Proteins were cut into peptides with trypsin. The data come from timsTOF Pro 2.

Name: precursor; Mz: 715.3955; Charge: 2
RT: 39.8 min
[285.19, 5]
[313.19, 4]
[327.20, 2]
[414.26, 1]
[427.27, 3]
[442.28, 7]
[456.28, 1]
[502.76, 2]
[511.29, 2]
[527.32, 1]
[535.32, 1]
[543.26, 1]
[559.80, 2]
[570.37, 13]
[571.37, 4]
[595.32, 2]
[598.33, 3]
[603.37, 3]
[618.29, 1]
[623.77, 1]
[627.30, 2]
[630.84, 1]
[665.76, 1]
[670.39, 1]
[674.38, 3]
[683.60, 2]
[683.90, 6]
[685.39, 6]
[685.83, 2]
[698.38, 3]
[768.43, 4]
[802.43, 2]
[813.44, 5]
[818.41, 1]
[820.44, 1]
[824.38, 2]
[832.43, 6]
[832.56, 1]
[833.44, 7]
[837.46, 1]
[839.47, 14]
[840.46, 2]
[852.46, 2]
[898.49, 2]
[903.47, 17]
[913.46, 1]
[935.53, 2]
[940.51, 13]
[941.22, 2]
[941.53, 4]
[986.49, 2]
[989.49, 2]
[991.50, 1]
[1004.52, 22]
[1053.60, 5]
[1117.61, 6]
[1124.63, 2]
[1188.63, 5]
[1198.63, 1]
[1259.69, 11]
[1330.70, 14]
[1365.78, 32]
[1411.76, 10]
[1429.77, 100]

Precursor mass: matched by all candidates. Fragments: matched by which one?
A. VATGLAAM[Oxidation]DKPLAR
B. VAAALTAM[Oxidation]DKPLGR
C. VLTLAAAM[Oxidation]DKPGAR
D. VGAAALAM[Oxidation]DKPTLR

VAAALTAM[Oxidation]DKPLGR, candidate B. b and y ion matches: 2 for A, 14 for B, 1 for C and 1 for D.

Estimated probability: 0.99
Peak annotations:
285.19: a4
313.19: b4
327.20: int. AAAL
442.28: y4
502.76: y9^2
527.32: b6
570.37: y5
685.39: y6
768.43: y7-CH4SO
832.43: y7
839.47: y8-CH4SO
903.47: y8
940.51: y9-CH4SO
1004.52: y9
1053.60: y10-CH4SO
1117.61: y10
1188.63: y11
1198.63: b12
1259.69: y12
1330.70: y13
1429.77: p